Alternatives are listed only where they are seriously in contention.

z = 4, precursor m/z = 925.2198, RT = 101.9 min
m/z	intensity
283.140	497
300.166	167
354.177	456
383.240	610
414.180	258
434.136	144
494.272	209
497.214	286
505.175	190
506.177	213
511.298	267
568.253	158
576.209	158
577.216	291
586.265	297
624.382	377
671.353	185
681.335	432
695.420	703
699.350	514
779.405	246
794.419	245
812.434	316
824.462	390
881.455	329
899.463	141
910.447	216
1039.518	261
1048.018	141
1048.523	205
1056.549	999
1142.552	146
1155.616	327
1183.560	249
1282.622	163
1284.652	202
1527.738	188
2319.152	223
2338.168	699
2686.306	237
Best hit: TVPQGMTALLSFNPQQSLKENEEVMTEALQHVK
ID confidence: 90%
Lower-ranked matches: none found
Modified residues: none; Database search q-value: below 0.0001; Protein: DAK2 domain fusion YloV family protein (BG04_1146, A0A0B6AIX0); Protein positions: 420-452; Species: Priestia megaterium; Order taken from the database: T1-L9, S11-N13, P14-E20, N21-E22, M25-T26, H31-K33
Assigned peaks:
1056.549	y9
695.420	y6
2338.168	y20
383.240	y3
283.140	internal PQG
354.177	internal PQQ
824.462	y7
624.382	y5
881.455	b9-H2O
1155.616	y10
586.265	internal PQGMTA
511.298	y4
1039.518	y9-NH3
414.180	internal PQGM
2686.306	y23
494.272	y4-NH3
1048.523	y18-NH3++
1284.652	y11
1527.738	y13
899.463	b9
1048.018	y18-H2O++

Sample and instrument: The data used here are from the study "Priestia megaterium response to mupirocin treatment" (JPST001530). The sample comes from Priestia megaterium NBRC 15308 = ATCC 14581. Recorded for this sample: strain: NBRC 15308 (ATCC 14581). The protease used was trypsin. Instrument used: Q Exactive.